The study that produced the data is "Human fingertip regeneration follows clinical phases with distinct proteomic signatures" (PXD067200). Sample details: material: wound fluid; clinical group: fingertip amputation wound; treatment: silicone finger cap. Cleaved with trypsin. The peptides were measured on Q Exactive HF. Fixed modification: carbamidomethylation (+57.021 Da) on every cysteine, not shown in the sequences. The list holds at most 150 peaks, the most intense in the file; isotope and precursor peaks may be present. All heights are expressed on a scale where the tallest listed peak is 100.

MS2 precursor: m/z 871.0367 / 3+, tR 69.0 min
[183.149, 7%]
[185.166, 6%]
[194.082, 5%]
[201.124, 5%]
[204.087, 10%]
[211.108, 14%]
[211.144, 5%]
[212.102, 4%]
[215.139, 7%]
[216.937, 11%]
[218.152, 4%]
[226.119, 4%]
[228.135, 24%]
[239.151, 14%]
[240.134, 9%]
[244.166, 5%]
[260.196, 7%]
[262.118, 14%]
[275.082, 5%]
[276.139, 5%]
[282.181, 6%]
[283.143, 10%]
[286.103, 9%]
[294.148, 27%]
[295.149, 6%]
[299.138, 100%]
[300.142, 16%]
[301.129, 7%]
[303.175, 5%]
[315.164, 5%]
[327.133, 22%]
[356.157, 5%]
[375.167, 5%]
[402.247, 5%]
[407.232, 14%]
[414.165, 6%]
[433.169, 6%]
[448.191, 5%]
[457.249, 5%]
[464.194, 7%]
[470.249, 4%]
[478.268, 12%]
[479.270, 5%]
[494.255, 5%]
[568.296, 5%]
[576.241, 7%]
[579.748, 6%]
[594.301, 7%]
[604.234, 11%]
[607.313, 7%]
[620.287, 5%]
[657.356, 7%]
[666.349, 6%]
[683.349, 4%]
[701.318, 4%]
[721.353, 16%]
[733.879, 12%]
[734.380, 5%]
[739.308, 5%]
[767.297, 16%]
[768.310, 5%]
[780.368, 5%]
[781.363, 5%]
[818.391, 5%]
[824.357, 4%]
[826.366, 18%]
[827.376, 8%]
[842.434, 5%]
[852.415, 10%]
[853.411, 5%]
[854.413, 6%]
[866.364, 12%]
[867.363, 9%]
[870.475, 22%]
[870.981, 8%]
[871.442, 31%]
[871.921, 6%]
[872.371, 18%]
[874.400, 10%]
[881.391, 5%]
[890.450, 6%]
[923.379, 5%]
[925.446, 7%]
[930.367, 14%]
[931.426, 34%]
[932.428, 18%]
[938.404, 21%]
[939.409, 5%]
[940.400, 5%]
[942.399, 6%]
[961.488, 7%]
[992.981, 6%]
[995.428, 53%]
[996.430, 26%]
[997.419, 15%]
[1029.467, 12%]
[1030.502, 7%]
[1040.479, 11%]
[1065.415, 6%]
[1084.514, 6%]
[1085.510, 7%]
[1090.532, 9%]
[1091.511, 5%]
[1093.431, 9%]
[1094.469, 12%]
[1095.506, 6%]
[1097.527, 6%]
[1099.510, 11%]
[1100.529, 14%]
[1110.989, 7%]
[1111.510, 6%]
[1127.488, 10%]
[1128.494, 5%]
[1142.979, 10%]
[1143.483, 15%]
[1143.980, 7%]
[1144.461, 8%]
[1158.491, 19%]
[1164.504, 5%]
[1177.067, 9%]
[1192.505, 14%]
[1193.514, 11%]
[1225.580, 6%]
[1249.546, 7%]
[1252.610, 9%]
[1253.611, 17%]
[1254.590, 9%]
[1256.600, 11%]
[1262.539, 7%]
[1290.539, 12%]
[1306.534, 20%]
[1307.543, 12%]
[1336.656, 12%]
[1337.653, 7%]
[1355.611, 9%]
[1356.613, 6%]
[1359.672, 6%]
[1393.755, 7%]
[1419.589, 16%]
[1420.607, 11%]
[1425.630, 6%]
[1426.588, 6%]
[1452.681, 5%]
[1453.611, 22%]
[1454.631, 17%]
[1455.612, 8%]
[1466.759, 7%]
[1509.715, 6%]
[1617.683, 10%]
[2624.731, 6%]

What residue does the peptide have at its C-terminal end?
Lysine, written K.

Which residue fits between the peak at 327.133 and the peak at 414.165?
The residue mass of serine (S) is 87.032, which matches the gap of 87.032.

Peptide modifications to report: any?
Yes. On the peptide: oxidation on M21.

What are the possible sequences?
YYSSEYHYVGGFYGGCNEALM[Oxidation]K
Estimated confidence: very strong, 98%

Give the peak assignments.
294.148: y2 +M[Oxidation]K, 407.232: y3 +L, 478.268: y4 +A, 607.313: y5 +E, 721.353: y6 +N, 881.391: y7 +C, 938.404: y8 +G, 995.428: y9 +G, 1158.491: y10 +Y, 579.748: y10^2+, 1419.589: y13 +GGF, 1142.979: y20^2+, 327.133: b2 +YY, 414.165: b3 +S, 930.367: b7, 1093.431: b8 +Y, 1192.505: b9 +V, 1306.534: b11 +GG, 1453.611: b12 +F, 276.139: y2-18, 657.356: y6-64, 931.426: y9-64, 1355.611: y13-64, 1110.989: y20-64^2+, 299.138: a2, 1164.504: a9, 262.118: int. GGF, 275.082: int. GGC, 464.194: int. YHY, 295.149: y2 13C, 300.142: a2 13C, 479.270: y4 13C, 932.428: y9-64 13C, 939.409: y8 13C, 996.430: y9 13C, 1143.483: y20^2+ 13C, 1143.980: y20^2+ 13C2, 1193.514: b9 13C, 1307.543: b11 13C, 1356.613: y13-64 13C

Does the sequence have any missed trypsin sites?
No site was missed.

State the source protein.
Dipeptidyl peptidase 1 (CTSC, P53634), residues 340 to 361.